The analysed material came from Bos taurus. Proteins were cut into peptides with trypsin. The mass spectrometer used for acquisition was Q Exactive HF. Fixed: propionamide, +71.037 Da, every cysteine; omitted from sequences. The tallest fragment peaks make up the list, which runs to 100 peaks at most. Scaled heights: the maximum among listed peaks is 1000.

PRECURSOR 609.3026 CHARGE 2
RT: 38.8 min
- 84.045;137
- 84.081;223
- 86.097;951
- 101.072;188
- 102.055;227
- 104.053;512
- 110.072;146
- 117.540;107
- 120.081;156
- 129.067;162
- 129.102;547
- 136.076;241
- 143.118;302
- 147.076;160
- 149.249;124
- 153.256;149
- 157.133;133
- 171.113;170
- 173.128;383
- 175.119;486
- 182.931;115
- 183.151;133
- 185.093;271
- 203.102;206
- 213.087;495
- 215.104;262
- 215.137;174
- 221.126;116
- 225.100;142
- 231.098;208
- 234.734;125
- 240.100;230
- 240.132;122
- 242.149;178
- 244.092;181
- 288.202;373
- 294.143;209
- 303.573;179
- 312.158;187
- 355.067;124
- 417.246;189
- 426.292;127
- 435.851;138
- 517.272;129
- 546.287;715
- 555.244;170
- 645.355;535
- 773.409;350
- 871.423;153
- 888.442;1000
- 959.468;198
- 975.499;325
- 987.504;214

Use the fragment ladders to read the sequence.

Precursor record: m/z 609.3026 | charge 2+ | neutral mass 1216.591 Da.

y series, reading in from the C-terminus, initial value water plus a proton (19.018):
y1 175.119: +156.101 = R
y2 288.202: +113.083 = L/I
y3 417.246: +129.044 = E
y4 546.287: +129.041 = E
y5 645.355: +99.068 = V
y6 773.409: +128.054 = Q
y7 888.442: +115.033 = D
y8 987.504: +99.062 = V
Remainder from the last y ion to MH+: 230.09 = a gap, perhaps E + T, or M + V

These steps get as far as <gap 230.09>VDQVEELR, leaving the gaps open. Leu and Ile weigh the same, so both are written L.

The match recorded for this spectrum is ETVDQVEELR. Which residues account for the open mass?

230.09: ET, 230.090 by calculation
The whole peptide comes to 1216.594 Da, against 1216.591 measured.

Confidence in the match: 0.99
Peak labels:
175.119 y1
288.202 y2
417.246 y3
546.287 y4
645.355 y5
773.409 y6
888.442 y7
987.504 y8
231.098 b2
213.087 b2-18
312.158 b3-18
555.244 b5-18
102.055 a1
203.102 a2
215.104 int VD
244.092 int DQ
84.045 E-18 immonium
86.097 L/I immonium
101.072 Q immonium